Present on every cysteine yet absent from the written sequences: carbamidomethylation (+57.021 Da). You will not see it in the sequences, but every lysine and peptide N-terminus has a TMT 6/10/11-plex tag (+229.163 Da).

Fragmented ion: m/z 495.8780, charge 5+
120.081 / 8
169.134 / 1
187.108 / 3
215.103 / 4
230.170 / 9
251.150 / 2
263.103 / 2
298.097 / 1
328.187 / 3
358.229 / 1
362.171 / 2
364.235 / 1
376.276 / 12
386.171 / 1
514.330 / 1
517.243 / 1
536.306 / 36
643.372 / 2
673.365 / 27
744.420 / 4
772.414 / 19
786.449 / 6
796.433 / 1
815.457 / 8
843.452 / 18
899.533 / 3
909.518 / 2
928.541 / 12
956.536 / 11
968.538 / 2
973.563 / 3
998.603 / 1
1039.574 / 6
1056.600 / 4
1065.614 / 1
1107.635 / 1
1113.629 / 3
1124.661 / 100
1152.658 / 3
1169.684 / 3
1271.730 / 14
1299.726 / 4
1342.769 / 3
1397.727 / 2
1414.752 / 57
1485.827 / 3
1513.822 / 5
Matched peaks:
376.276  y1 +K
536.306  y2 +C
673.365  y3 +H
786.449  y4 +I
899.533  y5 +L
998.603  y6 +V
1113.629  y7 +D
358.229  b1 +Q
514.330  b2 +R
328.187  internal DVL
362.171  internal FDV
364.235  internal LIH
120.081  imm(F)
230.170  cleaved tag
Candidate: QRQEALM(+15.99)LFDVLIHCK
P(correct): 98%
Elemental formula: C104[13C]8H185N27[15N]2O29S2; Matched intensity: 28%; Backbone bonds with an ion: 9 of 15; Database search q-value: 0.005; Observed mass: 2474.354 Da

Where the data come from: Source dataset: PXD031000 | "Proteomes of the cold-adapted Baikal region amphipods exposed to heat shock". Experimental condition: organism: Gammarus lacustris; material: whole body; mixed conditions: heat shock (24.6 °C, 24 h), control 6 °C before and after exposition, pooled reference. The sample was digested using trypsin. Note that the instrument was Q Exactive. Fragment peaks have been charge-reduced to 1+ wherever their charge could be determined.